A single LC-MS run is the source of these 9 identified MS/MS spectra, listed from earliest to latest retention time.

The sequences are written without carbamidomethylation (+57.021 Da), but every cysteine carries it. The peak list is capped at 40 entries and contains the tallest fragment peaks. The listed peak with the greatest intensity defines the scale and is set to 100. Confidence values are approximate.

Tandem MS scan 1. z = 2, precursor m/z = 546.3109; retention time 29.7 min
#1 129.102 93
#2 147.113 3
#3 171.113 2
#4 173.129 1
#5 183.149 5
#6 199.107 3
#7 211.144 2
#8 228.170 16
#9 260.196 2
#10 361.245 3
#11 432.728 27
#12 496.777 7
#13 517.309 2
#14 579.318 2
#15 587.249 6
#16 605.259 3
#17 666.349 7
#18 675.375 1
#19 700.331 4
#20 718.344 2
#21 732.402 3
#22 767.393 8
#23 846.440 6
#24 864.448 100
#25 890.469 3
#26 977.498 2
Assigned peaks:
147.113	y1
260.196	y2
361.245	y3
579.318	y5
666.349	y6
767.393	y7
864.448	y8
432.728	y8^2+
496.777	y9^2+
228.170	b2
129.102	y1-18
846.440	y8-18
211.144	b2-17
171.113	internal PT-28
199.107	internal PT
605.259	internal PTSSMT
Rank 1: VKPTSSMTIK (99%)

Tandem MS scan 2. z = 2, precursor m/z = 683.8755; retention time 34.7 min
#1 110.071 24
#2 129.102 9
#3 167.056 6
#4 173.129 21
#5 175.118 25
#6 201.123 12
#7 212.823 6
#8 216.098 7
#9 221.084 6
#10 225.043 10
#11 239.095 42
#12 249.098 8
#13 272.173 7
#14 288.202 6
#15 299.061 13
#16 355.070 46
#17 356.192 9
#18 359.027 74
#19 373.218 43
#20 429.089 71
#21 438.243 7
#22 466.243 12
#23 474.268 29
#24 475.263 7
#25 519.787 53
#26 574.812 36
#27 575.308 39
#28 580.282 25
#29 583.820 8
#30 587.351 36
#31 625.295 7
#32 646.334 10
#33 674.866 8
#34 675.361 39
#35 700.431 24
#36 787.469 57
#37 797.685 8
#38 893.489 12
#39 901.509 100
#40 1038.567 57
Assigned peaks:
175.118	y1
373.218	y3
474.268	y4
587.351	y5
700.431	y6
787.469	y7
901.509	y8
1038.567	y9
519.787	y9^2+
583.820	y10^2+
201.123	b2
466.243	b4
580.282	b5
893.489	b8
356.192	y3-17
574.812	y10-18^2+
575.308	y10-17^2+
438.243	b8-18^2+
173.129	a2
674.866	parent-18^2+
675.361	parent-17^2+
110.071	imm. H
Rank 1: SLQHNSILTPTR (99%)

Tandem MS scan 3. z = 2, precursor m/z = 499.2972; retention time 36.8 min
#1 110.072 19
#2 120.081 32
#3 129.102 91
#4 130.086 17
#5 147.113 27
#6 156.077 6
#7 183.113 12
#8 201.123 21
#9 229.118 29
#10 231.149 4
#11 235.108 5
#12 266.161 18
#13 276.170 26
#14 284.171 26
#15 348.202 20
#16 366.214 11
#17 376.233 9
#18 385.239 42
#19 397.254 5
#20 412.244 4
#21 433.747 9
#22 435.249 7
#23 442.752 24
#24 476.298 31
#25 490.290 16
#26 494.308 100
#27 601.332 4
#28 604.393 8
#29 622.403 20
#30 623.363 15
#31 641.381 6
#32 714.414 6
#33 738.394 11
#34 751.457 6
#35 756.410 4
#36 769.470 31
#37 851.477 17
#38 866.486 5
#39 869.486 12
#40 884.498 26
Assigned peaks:
147.113	y1
284.171	y2
397.254	y3
494.308	y4
622.403	y5
769.470	y6
385.239	y6^2+
884.498	y7
442.752	y7^2+
229.118	b2
601.332	b5
714.414	b6
851.477	b7
129.102	y1-18
130.086	y1-17
266.161	y2-18
476.298	y4-18
866.486	y7-18
433.747	y7-18^2+
201.123	a2
490.290	parent-18^2+
276.170	internal FK
348.202	internal PLH
110.072	imm. H
120.081	imm. F
Rank 1: LDFKPLHK (99%)

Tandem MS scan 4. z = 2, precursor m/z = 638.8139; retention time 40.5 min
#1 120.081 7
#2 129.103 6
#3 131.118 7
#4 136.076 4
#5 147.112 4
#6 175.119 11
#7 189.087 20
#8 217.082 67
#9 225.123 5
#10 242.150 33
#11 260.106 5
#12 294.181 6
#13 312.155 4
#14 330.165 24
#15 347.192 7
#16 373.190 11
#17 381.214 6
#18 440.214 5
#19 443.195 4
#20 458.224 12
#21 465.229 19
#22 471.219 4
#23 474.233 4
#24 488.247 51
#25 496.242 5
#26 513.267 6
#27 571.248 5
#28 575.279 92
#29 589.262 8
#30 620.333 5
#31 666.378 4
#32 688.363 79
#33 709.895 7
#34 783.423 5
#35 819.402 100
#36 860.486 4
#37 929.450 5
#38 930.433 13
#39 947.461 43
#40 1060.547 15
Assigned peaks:
175.119	y1
488.247	y4
575.279	y5
688.363	y6
819.402	y7
947.461	y8
474.233	y8^2+
1060.547	y9
217.082	b2
330.165	b3
458.224	b4
589.262	b5
471.219	y4-17
929.450	y8-18
930.433	y8-17
465.229	y8-18^2+
312.155	b3-18
440.214	b4-18
571.248	b5-18
189.087	a2
242.150	internal LQ
260.106	internal QM
373.190	internal LQM
Rank 1: SELQMLSPSER (99%)

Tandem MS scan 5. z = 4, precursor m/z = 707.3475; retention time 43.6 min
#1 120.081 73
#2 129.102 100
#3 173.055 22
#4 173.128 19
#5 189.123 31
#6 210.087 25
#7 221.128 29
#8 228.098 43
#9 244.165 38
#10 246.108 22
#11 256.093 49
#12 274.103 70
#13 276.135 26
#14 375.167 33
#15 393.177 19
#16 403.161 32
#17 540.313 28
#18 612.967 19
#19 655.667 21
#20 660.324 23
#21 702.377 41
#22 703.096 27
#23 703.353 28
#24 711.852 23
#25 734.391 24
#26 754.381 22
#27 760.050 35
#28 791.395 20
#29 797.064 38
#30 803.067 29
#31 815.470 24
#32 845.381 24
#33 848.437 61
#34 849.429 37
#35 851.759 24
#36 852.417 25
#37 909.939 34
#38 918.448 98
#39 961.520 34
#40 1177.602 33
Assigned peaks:
189.123	y2
540.313	y5
734.391	y7
848.437	y8
961.520	y9
1177.602	y11
711.852	y14^2+
918.448	y18^2+
760.050	y22^3+
851.759	y24^3+
173.055	b2
274.103	b3
909.939	y18-17^2+
256.093	b3-18
403.161	b4-18
845.381	b8-18
246.108	a3
703.096	parent-17^4+
276.135	internal FQ
120.081	imm. F
703.353	parent-17^4+ iso1
Rank 1: N(deam)GTFQNSLKPSTQSSASELNGHHTLGL (90%)

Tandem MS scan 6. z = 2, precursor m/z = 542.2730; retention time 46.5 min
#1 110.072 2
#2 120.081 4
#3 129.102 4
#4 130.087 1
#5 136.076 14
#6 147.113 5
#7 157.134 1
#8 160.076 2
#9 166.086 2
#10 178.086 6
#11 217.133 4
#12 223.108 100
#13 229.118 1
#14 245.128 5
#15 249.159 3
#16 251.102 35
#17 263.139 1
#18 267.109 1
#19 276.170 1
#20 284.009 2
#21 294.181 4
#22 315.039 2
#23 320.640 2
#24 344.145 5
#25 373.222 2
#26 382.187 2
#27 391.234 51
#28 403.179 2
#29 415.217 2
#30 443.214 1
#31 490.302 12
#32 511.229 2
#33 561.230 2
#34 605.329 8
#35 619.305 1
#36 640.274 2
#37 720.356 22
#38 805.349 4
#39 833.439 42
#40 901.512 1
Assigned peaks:
147.113	y1
294.181	y2
391.234	y3
490.302	y4
605.329	y5
720.356	y6
833.439	y7
251.102	b2
129.102	y1-18
130.087	y1-17
276.170	y2-18
373.222	y3-18
223.108	a2
217.133	internal PF-28
229.118	internal LD
245.128	internal PF
344.145	internal LDD
443.214	internal LDDV
120.081	imm. F
136.076	imm. Y
Rank 1: SYLDDVPFK (99%)

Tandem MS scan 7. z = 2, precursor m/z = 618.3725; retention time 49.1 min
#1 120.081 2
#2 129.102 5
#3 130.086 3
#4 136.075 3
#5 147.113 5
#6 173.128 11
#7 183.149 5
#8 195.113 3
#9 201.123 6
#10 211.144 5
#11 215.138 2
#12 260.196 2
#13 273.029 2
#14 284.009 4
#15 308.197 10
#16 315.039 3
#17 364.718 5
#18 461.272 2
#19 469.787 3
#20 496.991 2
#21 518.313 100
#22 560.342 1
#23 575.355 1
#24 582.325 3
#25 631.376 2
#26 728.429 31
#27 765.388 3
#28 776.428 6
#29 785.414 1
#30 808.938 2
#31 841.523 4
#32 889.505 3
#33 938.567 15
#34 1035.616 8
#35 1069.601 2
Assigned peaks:
147.113	y1
260.196	y2
461.272	y4
560.342	y5
631.376	y6
728.429	y7
364.718	y7^2+
841.523	y8
938.567	y9
469.787	y9^2+
1035.616	y10
518.313	y10^2+
201.123	b2
129.102	y1-18
130.086	y1-17
173.128	a2
183.149	internal LP-28
195.113	internal PP
211.144	internal LP
308.197	internal LPP
575.355	internal PPIPAV
582.325	internal PAVSNI
Rank 1: SLPPIPAVSNIK (99%)

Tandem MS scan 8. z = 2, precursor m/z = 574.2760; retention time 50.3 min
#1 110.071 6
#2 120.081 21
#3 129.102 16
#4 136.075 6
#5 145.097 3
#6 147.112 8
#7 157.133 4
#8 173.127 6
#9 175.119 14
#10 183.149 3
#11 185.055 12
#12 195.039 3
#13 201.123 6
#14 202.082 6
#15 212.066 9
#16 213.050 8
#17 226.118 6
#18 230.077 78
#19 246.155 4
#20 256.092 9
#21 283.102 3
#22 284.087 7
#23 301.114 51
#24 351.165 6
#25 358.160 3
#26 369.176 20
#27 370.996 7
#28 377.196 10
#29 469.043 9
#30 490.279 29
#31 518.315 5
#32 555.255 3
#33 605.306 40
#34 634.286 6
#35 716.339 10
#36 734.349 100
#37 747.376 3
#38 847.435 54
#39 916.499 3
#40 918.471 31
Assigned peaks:
175.119	y1
246.155	y2
377.196	y3
490.279	y4
605.306	y5
734.349	y6
847.435	y7
918.471	y8
230.077	b2
301.114	b3
716.339	y6-18
212.066	b2-18
213.050	b2-17
283.102	b3-18
284.087	b3-17
202.082	a2
358.160	internal LED
Rank 1: DNALEDLMAR (99%)

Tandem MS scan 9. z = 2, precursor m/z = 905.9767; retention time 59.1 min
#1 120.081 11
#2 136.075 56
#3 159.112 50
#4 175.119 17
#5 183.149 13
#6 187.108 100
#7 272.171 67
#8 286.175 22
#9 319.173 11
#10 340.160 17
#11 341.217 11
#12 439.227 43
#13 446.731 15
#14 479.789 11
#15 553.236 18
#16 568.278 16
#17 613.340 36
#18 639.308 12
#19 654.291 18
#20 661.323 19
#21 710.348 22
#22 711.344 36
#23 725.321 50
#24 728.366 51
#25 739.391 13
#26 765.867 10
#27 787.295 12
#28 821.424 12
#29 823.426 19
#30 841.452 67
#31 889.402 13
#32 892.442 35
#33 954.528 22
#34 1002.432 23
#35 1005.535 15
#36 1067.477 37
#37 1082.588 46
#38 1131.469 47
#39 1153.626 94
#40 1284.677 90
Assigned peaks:
175.119	y1
272.171	y2
613.340	y5
728.366	y6
841.452	y7
954.528	y8
1082.588	y9
1153.626	y10
1284.677	y11
710.348	y6-18
823.426	y7-18
739.391	y13-17^2+
711.344	b8-18
439.227	internal NNLP
Rank 1: GTTGPIMAQLLDNNLPR (99%)

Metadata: Sample: Homo sapiens. Fragmentation | HCD.